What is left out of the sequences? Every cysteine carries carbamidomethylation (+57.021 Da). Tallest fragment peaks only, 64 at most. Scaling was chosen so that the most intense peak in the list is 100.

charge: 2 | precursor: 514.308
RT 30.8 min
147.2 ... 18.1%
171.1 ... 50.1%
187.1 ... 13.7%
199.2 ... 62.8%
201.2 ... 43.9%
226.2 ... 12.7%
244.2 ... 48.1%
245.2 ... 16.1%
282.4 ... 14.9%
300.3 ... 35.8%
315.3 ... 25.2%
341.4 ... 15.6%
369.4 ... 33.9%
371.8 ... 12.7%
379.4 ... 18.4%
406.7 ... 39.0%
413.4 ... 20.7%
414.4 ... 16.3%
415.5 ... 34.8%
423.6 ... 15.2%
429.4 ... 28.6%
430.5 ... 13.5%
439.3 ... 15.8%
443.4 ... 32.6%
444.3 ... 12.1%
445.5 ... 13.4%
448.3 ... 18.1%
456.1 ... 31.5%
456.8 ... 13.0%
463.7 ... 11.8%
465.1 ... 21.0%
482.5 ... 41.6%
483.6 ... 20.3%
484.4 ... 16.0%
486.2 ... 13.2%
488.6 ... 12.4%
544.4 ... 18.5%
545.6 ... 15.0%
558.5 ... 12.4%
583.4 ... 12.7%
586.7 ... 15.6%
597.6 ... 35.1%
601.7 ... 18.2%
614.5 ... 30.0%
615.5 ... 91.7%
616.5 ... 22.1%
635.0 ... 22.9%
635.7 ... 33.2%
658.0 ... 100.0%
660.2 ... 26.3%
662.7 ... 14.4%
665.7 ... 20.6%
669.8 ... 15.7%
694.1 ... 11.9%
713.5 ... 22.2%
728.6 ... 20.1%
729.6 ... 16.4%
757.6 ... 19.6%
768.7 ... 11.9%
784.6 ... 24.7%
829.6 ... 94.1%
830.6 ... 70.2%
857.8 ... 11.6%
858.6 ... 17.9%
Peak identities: 147.2 (y1), 244.2 (y2), 315.3 (y3), 443.4 (y5), 615.5 (y7), 728.6 (y8), 829.6 (y9), 415.5 (y9(2+)), 199.2 (b2), 300.3 (b3), 413.4 (b4), 713.5 (b8), 784.6 (b9), 444.3 (y5 13C), 616.5 (y7 13C)
Plausible peptides:
#1 VVTLTAGAAPK (confidence 0.90)
Modified residues: none
Formula: C46H82N12O14
Organism: Sus scrofa
Stretches of unproven order: T5-A6, G7-A8

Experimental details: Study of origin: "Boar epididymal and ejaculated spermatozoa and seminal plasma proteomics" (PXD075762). Sampled organism(s): Sus scrofa domesticus. The sample: strain: Pietrain; material: epididymal spermatozoa; health: mature fertile; fraction: gel band 19; extract: SDS extraction, SDS-PAGE in-gel tryptic digest. The digestion used trypsin. The instrument was LTQ Orbitrap Velos, and the fragmentation method was CID. Fragments were measured at unit resolution, so match them within 0.5 m/z.